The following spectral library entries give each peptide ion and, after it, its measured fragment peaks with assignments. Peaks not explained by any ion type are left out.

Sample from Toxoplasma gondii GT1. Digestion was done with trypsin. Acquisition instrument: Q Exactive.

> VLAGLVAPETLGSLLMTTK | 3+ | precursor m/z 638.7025
147.1122/12 [y1] 185.1646/50 [a2] 213.1590/38 [b2] 242.1483/18 [LAG internal] 248.1586/10 [y2]
270.1811/14 [GLV internal] 284.1953/11 [b3] 298.1357/10 [APE internal] 310.1383/22 [PET-H2O internal] 313.2219/15 [a4]
328.1502/9 [PET internal] 341.2171/29 [b4] 349.2062/28 [y3] 454.2979/24 [b5] 462.2376/10 [y4-H2O]
480.2449/34 [y4] 553.3705/17 [b6] 593.3284/28 [y5] 624.4041/27 [b7] 706.4125/10 [y6]
793.4394/16 [y7] 832.4567/8 [y8-H2O] 850.4661/100 [y8] 963.5510/25 [y9] 1064.5923/13 [y10]
1290.6868/23 [y12]
Match confidence: firm

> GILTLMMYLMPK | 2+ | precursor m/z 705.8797
129.1021/32 [y1-H2O] 136.0758/25 [imm(Y)] 143.1176/87 [a2] 147.1123/15 [y1] 171.1126/48 [b2]
187.1439/22 [LT-CO internal] 197.1281/15 [LT-H2O internal] 215.1387/32 [LT internal] 244.1649/100 [y2] 284.1940/39 [b3]
295.1093/19 [MY internal] 367.2351/29 [b4-H2O] 375.2046/45 [y3] 385.2461/19 [b4] 408.1933/22 [MYL internal]
426.1535/15 [MMY internal] 539.2332/48 [LMMY internal] 782.3909/26 [y6] 913.4327/49 [y7] 1026.5140/31 [y8]
1127.5586/26 [y9]
Match confidence: firm

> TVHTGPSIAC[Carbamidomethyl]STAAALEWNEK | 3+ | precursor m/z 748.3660
159.0910/7 [imm(W)] 185.0921/8 [PS internal] 232.0758/13 [AC[Carbamidomethyl] internal] 258.1445/10 [y2-H2O] 276.1539/10 [y2]
298.1765/20 [PSI internal] 338.1841/15 [b3] 373.1729/12 [y3-NH3] 390.1983/38 [y3] 423.7270/8 [b9-H2O 2+]
430.1696/8 [EWN internal] 432.7330/17 [b9 2+] 439.2282/9 [b4] 496.2487/9 [b5] 503.7415/8 [b10-H2O 2+]
559.2499/12 [y4-NH3] 576.2775/63 [y4] 597.7829/11 [b12-H2O 2+] 633.3074/7 [b13-H2O 2+] 662.3231/16 [b7-H2O]
680.3378/27 [b7] 687.3082/15 [y5-H2O] 705.3153/55 [y5] 713.3515/21 [b15 2+] 765.4237/11 [a8]
775.4112/31 [b8-H2O] 793.4189/29 [b8] 818.4021/73 [y6] 846.4495/13 [b9-H2O] 864.4575/58 [b9]
889.4415/84 [y7] 960.4788/100 [y8] 1024.4935/11 [b10] 1031.5208/37 [y9] 1132.5679/18 [y10]
1219.5985/20 [y11]
Match confidence: firm

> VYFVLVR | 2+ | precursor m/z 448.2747
72.0814/63 [imm(V)] 86.0970/22 [imm(L/I)] 120.0811/16 [imm(F)] 136.0759/100 [imm(Y)] 158.0928/2 [y1-NH3]
175.1193/22 [y1] 185.1656/3 [VL-CO internal] 213.1597/5 [VL internal] 219.1500/8 [FV-CO internal] 235.1442/79 [a2]
247.1447/7 [FV internal] 257.1613/6 [y2-NH3] 263.1391/21 [b2] 274.1881/5 [y2] 283.1439/6 [YF-CO internal]
311.1406/5 [YF internal] 360.2281/6 [FVL internal] 370.2434/6 [y3-NH3] 387.2712/21 [y3] 410.2081/5 [b3]
459.2987/1 [FVLV internal] 469.3087/1 [y4-NH3] 486.3404/33 [y4] 523.2937/1 [YFVL internal] 616.3817/2 [y5-NH3]
633.4089/99 [y5] 796.4723/11 [y6]
Match confidence: firm

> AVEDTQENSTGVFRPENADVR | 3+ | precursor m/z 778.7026
171.1130/28 [b2] 175.1192/24 [y1] 274.1874/100 [y2] 630.3262/9 [y11 2+] 724.3687/15 [y13 2+]
781.3884/26 [y14 2+] 800.3923/11 [y7] 837.4047/11 [y15-NH3 2+] 845.9117/36 [y15 2+] 901.4316/21 [y16-NH3 2+]
909.9350/33 [y16 2+] 960.4692/35 [y17 2+] 1017.9805/32 [y18 2+] 1073.5012/15 [y19-H2O 2+] 1082.4991/33 [y19 2+]
Match confidence: firm